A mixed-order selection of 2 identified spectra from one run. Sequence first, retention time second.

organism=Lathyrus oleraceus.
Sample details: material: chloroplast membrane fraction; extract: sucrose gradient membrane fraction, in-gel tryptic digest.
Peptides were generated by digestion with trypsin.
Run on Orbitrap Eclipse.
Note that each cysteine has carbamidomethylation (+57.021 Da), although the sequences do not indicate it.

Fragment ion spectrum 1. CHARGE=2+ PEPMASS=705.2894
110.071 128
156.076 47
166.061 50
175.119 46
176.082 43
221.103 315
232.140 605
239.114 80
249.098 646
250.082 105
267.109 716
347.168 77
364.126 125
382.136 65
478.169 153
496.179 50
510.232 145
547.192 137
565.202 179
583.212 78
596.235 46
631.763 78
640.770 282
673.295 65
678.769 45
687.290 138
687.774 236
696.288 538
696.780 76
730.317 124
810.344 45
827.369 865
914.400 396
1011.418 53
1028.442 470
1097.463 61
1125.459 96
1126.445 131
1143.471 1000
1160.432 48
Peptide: EHN[Deamidated]NSPGYYDGR
Posterior probability: 99%
Ions assigned:
y10 1143.47
y7 827.37
b2 267.11
b2-18 249.10
y2 232.14
precursor-18^2+ 696.29
y9 1028.44
y8 914.40
y11^2+ 640.77
b5-18 565.20
b4-18 478.17
y4 510.23
y10-17 1126.45
immonium H 110.07
b3-18 364.13
y6 730.32
y10-18 1125.46
a2 239.11
y11-18^2+ 631.76
b5 583.21
y3 347.17
precursor-17^2+ 696.78
b3 382.14
y5 673.30
y9-17 1011.42
b4 496.18
b10-18 1160.43
y1 175.12
internal PGYYD 596.24
y7-17 810.34
Recorded at 15.0 min

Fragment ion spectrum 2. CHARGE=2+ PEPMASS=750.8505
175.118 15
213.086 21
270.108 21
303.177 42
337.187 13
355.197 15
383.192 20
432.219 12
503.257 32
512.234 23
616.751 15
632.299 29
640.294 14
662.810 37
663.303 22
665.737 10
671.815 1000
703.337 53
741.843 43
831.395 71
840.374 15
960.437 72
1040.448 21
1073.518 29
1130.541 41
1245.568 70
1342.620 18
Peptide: GTPN[Deamidated]GLEQAEAEQR
Posterior probability: 99%
Ions assigned:
y12^2+ 671.82
y8 960.44
y7 831.40
y11 1245.57
y6 703.34
precursor-18^2+ 741.84
y2 303.18
y10 1130.54
y12-18^2+ 662.81
y4 503.26
y9 1073.52
y5 632.30
internal PN[Deamidated]GLE 512.23
y12-17^2+ 663.30
internal PN[Deamidated] 213.09
internal PN[Deamidated]G 270.11
internal PN[Deamidated]GL 383.19
y12 1342.62
y1 175.12
internal PN[Deamidated]GLEQ 640.29
y3 432.22
Recorded at 30.2 min